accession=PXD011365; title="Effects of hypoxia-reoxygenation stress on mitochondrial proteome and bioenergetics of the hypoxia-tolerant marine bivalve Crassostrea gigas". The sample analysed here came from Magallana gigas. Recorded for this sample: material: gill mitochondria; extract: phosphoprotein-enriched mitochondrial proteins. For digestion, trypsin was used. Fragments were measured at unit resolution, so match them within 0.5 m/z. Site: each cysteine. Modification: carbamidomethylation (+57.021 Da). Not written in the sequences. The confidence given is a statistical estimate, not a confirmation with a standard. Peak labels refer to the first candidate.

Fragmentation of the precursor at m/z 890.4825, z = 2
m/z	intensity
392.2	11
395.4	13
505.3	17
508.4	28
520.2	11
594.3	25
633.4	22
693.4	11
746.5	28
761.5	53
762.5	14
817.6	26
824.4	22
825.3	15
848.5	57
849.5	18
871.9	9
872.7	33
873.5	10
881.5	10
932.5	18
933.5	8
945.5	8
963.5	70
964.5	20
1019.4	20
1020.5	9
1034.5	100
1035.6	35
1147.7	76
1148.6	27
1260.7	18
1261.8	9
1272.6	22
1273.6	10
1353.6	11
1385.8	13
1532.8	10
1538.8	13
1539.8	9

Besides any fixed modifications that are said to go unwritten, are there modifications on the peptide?
No modifications to list.

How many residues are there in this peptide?
Peptide length = 16 residues.

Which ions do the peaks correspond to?
y3 (395.4), y4 (508.4), b4 (520.2), b5 (633.4), b6 (746.5), y7 (761.5), y7 13C (762.5), b7 (817.6), y8 (848.5), y8 13C (849.5), p-H2O²⁺ (881.5), b8 (932.5), b8 13C (933.5), y9-H2O (945.5), y9 (963.5), y9 13C (964.5), b9 (1019.4), b9 13C (1020.5), y10 (1034.5), y10 13C (1035.6), y11 (1147.7), y11 13C (1148.6), y12 (1260.7), y12 13C (1261.8), b12 (1272.6), b12 13C (1273.6), b13 (1385.8), b14 (1532.8), y14 (1538.8), y14 13C (1539.8)

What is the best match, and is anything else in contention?
IQDYLLADSPGVLFTK
Confidence: 0.99

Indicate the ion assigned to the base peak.
That's y10 at m/z 1034.5, in other words the last 10 residues (ADSPGVLFTK), charge 1+.

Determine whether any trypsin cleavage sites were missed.
None were missed.

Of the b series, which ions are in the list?
b4, b5, b6, b7, b8, b9, b12, b13 and b14.